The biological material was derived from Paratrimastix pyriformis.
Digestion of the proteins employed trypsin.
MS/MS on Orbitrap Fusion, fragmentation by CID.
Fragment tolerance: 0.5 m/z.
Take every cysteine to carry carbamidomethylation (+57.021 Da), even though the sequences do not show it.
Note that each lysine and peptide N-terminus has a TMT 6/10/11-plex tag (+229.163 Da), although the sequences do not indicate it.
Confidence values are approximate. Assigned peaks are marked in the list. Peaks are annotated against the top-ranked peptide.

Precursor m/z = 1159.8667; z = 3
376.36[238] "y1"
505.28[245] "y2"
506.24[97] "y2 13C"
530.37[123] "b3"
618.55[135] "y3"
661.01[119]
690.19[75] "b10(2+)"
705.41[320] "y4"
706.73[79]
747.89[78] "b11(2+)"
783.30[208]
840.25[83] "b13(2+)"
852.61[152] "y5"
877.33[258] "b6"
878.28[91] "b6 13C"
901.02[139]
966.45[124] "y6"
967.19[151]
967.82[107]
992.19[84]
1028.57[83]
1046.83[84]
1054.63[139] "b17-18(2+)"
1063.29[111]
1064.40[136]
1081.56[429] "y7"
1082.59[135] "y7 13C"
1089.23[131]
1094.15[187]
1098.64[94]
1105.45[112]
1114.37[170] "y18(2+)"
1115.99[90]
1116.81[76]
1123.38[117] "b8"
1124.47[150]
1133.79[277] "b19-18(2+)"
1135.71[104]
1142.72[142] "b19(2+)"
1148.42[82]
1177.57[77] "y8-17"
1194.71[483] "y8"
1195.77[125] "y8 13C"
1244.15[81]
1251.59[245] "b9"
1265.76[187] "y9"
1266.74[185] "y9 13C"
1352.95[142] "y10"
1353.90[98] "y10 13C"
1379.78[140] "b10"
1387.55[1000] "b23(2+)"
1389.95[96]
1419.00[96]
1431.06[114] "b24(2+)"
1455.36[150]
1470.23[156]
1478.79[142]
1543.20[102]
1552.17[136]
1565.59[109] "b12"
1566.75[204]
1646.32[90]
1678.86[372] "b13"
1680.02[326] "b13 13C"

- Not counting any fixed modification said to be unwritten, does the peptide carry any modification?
  No modification to report.

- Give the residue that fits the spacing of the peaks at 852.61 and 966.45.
  Delta = 113.84; match: asparagine (N) (residue mass 114.04).

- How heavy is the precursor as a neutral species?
  3476.578 Da = 3 × (m/z − 1.00728).

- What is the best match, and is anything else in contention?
  #1 NADMSEDMQQDAIDCATSALDNFSIEK	high

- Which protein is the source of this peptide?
  Dynein light chain LC6 (PAPYR_5706, A0ABQ8UJB2), residues 10 to 36.

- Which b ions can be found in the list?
  b3, b6, b8, b9, b10, b11, b12, b13, b19, b23 and b24.

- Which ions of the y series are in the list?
  y1, y2, y3, y4, y5, y6, y7, y8, y9, y10 and y18.

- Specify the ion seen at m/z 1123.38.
  m/z 1123.38 corresponds to b8, i.e. the first 8 residues (NADMSEDM), charge 1+.